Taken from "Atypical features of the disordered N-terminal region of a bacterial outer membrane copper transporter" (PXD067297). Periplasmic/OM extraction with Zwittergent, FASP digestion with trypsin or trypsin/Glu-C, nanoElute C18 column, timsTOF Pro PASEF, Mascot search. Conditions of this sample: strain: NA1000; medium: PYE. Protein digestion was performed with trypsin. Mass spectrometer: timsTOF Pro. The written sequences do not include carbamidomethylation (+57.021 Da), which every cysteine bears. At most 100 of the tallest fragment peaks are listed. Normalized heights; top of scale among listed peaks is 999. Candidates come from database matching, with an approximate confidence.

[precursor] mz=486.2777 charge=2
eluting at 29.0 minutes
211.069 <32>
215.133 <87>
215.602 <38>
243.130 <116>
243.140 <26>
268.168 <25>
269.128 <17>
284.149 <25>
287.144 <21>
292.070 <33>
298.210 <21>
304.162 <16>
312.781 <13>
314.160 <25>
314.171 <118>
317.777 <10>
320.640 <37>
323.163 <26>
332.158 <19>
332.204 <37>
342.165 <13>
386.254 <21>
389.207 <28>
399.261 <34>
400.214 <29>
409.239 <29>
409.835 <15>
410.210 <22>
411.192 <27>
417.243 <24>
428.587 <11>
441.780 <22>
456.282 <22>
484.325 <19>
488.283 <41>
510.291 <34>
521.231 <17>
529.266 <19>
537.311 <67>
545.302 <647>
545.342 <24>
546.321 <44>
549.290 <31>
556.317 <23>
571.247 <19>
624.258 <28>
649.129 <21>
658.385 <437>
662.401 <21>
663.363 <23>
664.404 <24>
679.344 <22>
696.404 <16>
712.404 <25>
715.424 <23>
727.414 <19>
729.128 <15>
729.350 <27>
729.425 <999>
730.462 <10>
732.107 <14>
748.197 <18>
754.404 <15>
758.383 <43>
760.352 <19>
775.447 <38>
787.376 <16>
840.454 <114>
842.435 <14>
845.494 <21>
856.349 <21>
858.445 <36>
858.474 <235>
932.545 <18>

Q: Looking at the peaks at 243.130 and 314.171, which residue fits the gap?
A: The residue matching the gap of 71.041 is alanine (A), residue mass 71.037.

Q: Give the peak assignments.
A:
  304.162 y2 +ER
  417.243 y3 +I
  488.283 y4 +A
  545.302 y5 +G
  658.385 y6 +L
  729.425 y7 +A
  858.474 y8 +E
  243.130 b2 +LE
  314.171 b3 +A
  400.214 y3-NH3
  712.404 y7-NH3
  840.454 y8-H2O
  409.239 b4-H2O
  537.311 b6-H2O

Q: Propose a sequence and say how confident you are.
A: LEALGAIER, 99%

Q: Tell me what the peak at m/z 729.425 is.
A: Ion y7 is the peak at m/z 729.425: the last 7 residues (ALGAIER), charge 1+.